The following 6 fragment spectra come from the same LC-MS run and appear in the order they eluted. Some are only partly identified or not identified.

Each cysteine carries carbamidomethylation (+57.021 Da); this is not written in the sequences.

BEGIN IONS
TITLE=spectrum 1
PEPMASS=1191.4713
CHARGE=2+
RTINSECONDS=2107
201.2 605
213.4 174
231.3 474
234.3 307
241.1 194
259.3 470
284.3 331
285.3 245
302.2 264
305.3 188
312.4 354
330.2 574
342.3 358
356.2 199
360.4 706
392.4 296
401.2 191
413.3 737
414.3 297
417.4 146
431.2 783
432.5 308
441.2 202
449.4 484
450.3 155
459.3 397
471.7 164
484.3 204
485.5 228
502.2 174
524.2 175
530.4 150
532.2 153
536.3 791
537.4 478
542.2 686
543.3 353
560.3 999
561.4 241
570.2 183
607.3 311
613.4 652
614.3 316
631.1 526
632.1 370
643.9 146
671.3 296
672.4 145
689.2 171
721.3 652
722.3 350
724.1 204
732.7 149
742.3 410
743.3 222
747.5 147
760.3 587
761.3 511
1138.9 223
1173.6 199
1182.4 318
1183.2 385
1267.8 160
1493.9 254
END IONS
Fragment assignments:
b2	201.2
y2	234.3
b3-H2O	284.3
b3	302.2
y3	305.3
y4	392.4
b4-H2O	413.3
b4	431.2
y5	449.4
y5 13C	450.3
a5	532.2
y6	536.3
b5-H2O	542.2
b5	560.3
b5 13C	561.4
y7	607.3
b6-H2O	613.4
b6-H2O 13C	614.3
b6	631.1
b7-H2O	742.3
b7-H2O 13C	743.3
y15 2+	747.5
b7	760.3
precursor-H2O 2+	1182.4
Peptide: AETEEAEEPEEDGEDN(+0.98)ASGSASK (prob. 80%) / AETEEAEEPEEDGEDNASGSASK isolated at M+1 (prob. 10%)
Deamidation and a 13C precursor both add about 1 Da.

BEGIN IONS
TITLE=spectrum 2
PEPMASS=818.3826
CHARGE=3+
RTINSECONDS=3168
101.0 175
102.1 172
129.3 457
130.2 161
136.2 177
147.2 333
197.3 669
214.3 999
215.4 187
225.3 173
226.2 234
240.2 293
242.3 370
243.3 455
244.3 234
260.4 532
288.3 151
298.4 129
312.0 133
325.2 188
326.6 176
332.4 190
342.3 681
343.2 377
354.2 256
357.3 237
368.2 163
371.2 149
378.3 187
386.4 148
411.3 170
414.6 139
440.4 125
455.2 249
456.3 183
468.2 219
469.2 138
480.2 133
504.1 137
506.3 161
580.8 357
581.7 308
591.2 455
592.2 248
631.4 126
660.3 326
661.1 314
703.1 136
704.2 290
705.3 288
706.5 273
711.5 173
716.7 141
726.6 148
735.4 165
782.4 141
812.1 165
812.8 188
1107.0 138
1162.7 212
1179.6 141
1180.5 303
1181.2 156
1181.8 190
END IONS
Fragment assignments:
y1-H2O	129.3
immonium Y	136.2
y1	147.2
b2-NH3	226.2
y2-H2O	242.3
b2	243.3
y2	260.4
b3-H2O	354.2
y3-H2O	357.3
b4-H2O	468.2
y5	591.2
y6	704.2
y12 2+	735.4
precursor-H2O 3+	812.8
y19 2+	1162.7
Peptide: Q(+0.98)LENLEQQKYDDEDISEDIK (prob. 60%) / QLEN(+0.98)LEQQKYDDEDISEDIK (prob. 15%) / QLENLEQQKYDDEDISEDIK isolated at M+1 (prob. 10%) / something else (prob. 15%)

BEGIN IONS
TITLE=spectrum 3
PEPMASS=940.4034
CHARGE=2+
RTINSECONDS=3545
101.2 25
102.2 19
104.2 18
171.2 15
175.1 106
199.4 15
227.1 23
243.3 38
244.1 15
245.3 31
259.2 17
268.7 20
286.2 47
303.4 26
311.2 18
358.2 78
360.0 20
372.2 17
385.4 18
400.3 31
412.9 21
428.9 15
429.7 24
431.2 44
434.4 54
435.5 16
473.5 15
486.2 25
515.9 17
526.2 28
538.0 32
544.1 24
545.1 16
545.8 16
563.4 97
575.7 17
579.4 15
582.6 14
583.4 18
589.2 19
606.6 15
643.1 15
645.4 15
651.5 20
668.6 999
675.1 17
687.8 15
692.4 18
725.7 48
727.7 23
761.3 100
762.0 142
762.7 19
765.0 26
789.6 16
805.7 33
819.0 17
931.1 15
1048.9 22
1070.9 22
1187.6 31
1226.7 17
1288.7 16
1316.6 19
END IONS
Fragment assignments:
y1	175.1
y2-NH3	286.2
y2	303.4
y3	434.4
y3 13C	435.5
y4	563.4
y10 2+	668.6
y12 2+	761.3
y6	805.7
y9-NH3	1187.6
Peptide: (+43.01)-AEDADMRNELEEMQR (prob. 85%) / something else (prob. 15%)
PTMs: carbamylation on the N-terminus
Error: +4.6 ppm
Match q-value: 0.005

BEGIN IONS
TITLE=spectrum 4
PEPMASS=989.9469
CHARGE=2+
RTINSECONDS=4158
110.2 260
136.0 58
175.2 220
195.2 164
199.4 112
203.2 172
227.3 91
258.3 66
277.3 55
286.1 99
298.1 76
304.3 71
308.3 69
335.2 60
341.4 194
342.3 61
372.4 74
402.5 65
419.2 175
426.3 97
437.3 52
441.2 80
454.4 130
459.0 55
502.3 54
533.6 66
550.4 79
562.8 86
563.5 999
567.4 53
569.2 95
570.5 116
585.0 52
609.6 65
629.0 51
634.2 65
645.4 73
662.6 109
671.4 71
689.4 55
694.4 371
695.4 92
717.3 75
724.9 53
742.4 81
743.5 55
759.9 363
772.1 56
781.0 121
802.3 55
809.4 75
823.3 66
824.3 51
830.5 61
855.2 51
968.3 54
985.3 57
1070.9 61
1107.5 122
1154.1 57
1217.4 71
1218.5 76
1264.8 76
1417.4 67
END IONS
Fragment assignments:
y1 or a2	175.2
b2	203.2
b3-H2O	286.1
b3	304.3
y2	335.2
b4	419.2
y4	563.5
b6	645.4
y5	694.4
y5 13C	695.4
b7-NH3	742.4
y12 2+	781.0
y6	823.3
y8	1107.5
Peptide: MATDPENIIK(+43.01)EMPMCR (prob. 90%)
PTMs: carbamylation on K10
Error: +0.6 ppm
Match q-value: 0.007

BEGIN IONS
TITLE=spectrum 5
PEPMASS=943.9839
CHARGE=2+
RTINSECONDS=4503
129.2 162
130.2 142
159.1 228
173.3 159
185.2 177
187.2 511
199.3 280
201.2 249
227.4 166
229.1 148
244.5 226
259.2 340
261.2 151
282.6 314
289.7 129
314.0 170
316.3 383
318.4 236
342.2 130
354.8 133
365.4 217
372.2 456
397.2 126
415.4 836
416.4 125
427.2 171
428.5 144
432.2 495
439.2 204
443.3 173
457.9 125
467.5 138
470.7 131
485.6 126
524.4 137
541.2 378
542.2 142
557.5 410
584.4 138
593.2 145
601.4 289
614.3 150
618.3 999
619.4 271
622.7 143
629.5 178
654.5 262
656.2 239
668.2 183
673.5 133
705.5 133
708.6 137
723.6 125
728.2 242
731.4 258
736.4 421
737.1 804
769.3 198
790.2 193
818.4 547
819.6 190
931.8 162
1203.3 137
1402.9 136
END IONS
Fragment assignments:
y1-H2O	129.2
b2	187.2
y3	318.4
b4-H2O	397.2
b4	415.4
b4 13C	416.4
y4	432.2
y5	618.3
y5 13C	619.4
b7	728.2
y6	731.4
y13 2+	736.4
y7	818.4
y7 13C	819.6
Peptide: VSIDPESNIISIWNNGK isolated at M+1 (prob. 70%) / VSIDPESN(+0.98)IISIWNNGK (prob. 15%)
Deamidation and a 13C precursor both add about 1 Da.

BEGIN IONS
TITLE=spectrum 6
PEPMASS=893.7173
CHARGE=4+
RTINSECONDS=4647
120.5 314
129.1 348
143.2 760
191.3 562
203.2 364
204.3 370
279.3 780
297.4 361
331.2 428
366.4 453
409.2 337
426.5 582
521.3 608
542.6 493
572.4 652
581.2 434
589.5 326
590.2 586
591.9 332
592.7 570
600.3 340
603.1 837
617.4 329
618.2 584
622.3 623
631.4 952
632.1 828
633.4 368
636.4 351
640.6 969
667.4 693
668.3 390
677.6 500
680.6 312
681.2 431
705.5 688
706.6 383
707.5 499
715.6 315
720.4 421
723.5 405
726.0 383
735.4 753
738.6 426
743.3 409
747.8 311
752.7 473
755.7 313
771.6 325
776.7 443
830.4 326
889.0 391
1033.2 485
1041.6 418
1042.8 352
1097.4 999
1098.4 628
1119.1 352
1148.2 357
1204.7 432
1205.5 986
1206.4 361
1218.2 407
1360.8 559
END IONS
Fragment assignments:
b4	409.2
b5	572.4
b11 2+	640.6
y5	677.6
b6	735.4
y17 2+	1033.2
y18 2+	1097.4
y10	1204.7
Peptide: IASHYYITNDTVQTYNQLLKPTLSEIELFR isolated at M+1 (prob. 55%) / IASHYYITN(+0.98)DTVQTYNQLLKPTLSEIELFR (prob. 10%) / IASHYYITNDTVQ(+0.98)TYNQLLKPTLSEIELFR (prob. 5%) / IASHYYITNDTVQTYN(+0.98)QLLKPTLSEIELFR (prob. 5%) / something else (prob. 25%)

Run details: The study covers Homo sapiens and Mus musculus. Experimental condition: genotype: Abca4-/-Rdh8-/- double knockout; material: retina. The protease here was trypsin. Fragmentation was carried out by HCD, with Orbitrap Fusion Lumos as the instrument. Low-resolution MS/MS; allow 0.5 m/z on fragment masses.